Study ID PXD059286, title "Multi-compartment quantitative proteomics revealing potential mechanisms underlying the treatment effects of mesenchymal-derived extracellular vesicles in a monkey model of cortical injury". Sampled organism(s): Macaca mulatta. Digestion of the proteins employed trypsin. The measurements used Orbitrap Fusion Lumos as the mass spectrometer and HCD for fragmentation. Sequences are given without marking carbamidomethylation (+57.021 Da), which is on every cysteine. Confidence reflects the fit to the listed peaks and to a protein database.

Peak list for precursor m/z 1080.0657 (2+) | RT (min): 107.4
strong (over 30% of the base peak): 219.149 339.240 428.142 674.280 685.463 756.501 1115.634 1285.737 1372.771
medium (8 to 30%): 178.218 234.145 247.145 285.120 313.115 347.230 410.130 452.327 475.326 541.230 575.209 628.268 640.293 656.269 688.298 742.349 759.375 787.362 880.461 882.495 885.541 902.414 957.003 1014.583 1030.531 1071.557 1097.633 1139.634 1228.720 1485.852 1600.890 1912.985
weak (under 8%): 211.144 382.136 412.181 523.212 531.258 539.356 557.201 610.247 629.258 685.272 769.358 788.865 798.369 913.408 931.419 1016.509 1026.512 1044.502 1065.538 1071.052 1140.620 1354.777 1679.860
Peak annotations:
internal PL	211.144
a2	219.149
y2	234.145
b2	247.145
internal SN(-17.03)GA	313.115
internal PLK	339.240
y3	347.230
internal PLKL	452.327
y4	475.326
internal PLKLS	539.356
b7-H2O	656.269
b7	674.280
y6	685.463
y7	756.501
b8-H2O	769.358
b8	787.362
y8	885.541
b10-H2O	913.408
b10	931.419
y19++	957.003
y9	1014.583
a11	1016.509
y20++	1030.531
b11	1044.502
precursor-H2O++	1071.052
precursor-NH3++	1071.557
y10-H2O	1097.633
y10	1115.634
y11	1228.720
y12	1285.737
y13-H2O	1354.777
y13	1372.771
y14	1485.852
y15	1600.890
y19	1912.985
Top candidate: VFSN(-17.03)GADLSGITEEAPLKLSK
ID confidence: 70%
Other contenders: anything else - 30%